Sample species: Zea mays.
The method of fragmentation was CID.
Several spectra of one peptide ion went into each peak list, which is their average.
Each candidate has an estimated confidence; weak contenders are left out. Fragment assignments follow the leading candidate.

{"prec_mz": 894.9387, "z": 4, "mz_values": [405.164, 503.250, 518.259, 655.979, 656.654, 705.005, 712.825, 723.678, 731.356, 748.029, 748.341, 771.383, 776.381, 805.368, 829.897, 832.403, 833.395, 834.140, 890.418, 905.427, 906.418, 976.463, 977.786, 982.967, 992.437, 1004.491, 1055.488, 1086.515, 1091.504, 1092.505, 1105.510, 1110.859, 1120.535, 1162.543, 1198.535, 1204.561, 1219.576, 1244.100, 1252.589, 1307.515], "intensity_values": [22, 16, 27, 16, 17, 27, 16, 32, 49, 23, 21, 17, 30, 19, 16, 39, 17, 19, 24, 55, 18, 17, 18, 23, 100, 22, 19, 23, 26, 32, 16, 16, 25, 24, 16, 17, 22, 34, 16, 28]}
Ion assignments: y3 +DDR (405.164) | y6 +NLV (731.356) | y7 +T (832.403) | y8 +C[+57.0215] (992.437) | y9 +V (1091.504) | y10 +A (1162.543) | y11 +G (1219.576) | y18^2 (1055.488) | y30^3 (1110.859) | y30^4 (833.395) | b11 (1120.535) | prec-H2O^4 (890.418) | y9 isotope (1092.505)
Peptide candidates: {"VFPVGDASPHLHPLWQTAEQFGAVC[+57.0215]TNLVDDR": 0.90}
Mods: carbamidomethylation on C25; Explained intensity: 41%; Bonds covered: 10 of 31